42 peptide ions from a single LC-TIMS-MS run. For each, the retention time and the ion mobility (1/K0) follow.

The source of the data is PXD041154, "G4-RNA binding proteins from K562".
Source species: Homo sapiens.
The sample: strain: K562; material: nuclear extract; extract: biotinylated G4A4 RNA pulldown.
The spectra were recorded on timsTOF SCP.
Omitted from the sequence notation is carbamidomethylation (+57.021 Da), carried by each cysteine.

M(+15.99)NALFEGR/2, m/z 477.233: 18.5 min, 1/K0 0.788
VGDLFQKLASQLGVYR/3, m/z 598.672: 42.1 min, 1/K0 0.844
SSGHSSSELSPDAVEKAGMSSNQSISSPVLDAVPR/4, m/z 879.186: 27.8 min, 1/K0 0.980
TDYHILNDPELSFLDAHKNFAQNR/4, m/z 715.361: 31.0 min, 1/K0 0.929
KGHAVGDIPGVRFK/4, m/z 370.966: 15.9 min, 1/K0 0.719
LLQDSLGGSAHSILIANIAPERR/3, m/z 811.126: 29.5 min, 1/K0 1.077
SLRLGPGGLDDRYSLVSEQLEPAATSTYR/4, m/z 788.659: 30.5 min, 1/K0 1.014
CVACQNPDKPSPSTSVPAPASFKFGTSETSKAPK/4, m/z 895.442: 19.9 min, 1/K0 1.079
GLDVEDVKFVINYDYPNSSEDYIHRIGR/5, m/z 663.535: 34.3 min, 1/K0 0.910
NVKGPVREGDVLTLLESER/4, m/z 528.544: 30.1 min, 1/K0 0.846
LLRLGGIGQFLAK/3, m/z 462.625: 33.2 min, 1/K0 0.770
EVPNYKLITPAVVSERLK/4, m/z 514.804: 27.7 min, 1/K0 0.867
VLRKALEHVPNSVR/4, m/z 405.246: 13.1 min, 1/K0 0.758
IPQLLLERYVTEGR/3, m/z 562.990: 32.5 min, 1/K0 0.810
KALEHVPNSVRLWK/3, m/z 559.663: 18.5 min, 1/K0 0.855
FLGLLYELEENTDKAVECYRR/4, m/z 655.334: 42.3 min, 1/K0 0.887
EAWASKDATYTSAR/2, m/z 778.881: 15.3 min, 1/K0 1.041
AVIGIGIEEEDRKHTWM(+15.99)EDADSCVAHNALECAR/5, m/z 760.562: 25.4 min, 1/K0 0.985
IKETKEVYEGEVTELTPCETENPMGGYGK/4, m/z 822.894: 24.9 min, 1/K0 0.892
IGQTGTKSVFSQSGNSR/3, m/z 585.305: 13.9 min, 1/K0 0.884
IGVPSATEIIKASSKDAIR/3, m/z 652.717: 27.5 min, 1/K0 0.946
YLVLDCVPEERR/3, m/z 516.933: 23.5 min, 1/K0 0.790
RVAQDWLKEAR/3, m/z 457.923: 17.5 min, 1/K0 0.796
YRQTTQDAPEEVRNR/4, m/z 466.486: 10.0 min, 1/K0 0.784
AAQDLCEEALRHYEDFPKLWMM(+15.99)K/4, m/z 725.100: 35.9 min, 1/K0 0.929
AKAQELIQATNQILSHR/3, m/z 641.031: 28.0 min, 1/K0 0.891
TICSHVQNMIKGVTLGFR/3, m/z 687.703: 32.9 min, 1/K0 0.963
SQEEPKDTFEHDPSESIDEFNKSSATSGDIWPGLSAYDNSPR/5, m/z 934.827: 31.7 min, 1/K0 1.110
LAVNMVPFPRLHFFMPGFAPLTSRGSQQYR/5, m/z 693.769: 41.1 min, 1/K0 0.986
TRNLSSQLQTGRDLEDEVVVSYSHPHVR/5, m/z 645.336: 26.2 min, 1/K0 0.892
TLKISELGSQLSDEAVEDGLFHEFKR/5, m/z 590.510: 37.0 min, 1/K0 0.848
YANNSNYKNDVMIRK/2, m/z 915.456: 13.7 min, 1/K0 1.078
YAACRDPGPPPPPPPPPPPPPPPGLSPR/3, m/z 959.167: 23.3 min, 1/K0 1.153
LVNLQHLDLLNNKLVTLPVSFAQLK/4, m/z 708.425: 42.1 min, 1/K0 0.954
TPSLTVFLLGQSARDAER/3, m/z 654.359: 34.7 min, 1/K0 0.943
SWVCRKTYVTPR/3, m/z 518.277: 14.4 min, 1/K0 0.830
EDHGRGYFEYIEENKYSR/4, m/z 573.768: 22.1 min, 1/K0 0.862
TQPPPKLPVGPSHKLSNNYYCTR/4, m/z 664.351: 17.3 min, 1/K0 0.919
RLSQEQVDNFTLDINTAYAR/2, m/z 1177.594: 30.4 min, 1/K0 1.258
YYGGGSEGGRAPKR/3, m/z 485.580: 7.5 min, 1/K0 0.794
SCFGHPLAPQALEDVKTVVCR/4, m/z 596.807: 29.3 min, 1/K0 0.899
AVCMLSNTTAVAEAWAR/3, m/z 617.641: 34.7 min, 1/K0 0.906